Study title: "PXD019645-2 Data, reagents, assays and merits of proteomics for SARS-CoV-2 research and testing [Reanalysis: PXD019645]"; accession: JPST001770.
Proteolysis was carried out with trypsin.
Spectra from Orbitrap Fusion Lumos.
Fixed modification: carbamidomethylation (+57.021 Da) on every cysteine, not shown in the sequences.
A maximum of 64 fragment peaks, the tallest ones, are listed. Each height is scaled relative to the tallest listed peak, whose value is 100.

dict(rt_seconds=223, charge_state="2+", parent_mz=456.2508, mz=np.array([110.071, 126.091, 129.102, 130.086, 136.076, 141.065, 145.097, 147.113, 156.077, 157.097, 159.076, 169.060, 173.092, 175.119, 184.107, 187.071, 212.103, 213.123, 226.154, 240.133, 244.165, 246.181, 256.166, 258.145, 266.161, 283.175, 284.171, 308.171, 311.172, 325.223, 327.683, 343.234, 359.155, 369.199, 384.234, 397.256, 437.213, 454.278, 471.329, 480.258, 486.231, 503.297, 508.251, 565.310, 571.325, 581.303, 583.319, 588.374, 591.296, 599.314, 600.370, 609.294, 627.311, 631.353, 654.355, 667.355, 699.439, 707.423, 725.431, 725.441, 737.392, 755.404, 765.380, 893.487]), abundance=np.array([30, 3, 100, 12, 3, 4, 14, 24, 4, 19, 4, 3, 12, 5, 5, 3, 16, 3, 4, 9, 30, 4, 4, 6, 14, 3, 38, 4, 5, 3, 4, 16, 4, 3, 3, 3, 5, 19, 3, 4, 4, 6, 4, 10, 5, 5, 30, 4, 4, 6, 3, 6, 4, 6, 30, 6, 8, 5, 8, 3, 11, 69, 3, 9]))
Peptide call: GVTAEGIHK (0.99)
PTMs: none
Formula: C39H66N12O13
Explained intensity: 69%
Fragment matches: 129.102 [a2] | 755.404 [y7] | 284.171 [y2] | 110.071 [immonium H] | 583.319 [y5] | 654.355 [y6] | 147.113 [y1] | 454.278 [y4] | 157.097 [b2] | 145.097 [int TA-CO] | 266.161 [y2-H2O] | 130.086 [y1-NH3] | 173.092 [int TA] | 737.392 [y7-H2O] | 565.310 [y5-H2O] | 240.133 [b3-H2O] | 258.145 [b3] | 311.172 [b4-H2O] | 437.213 [int EGIH] | 327.683 [y6++] | 159.076 [int EG-CO] | 359.155 [int TAEG] | 308.171 [int GIH] | 169.060 [int EG-H2O] | 187.071 [int EG] | 369.199 [y7-H2O++] | 765.380 [b8] | 397.256 [y3]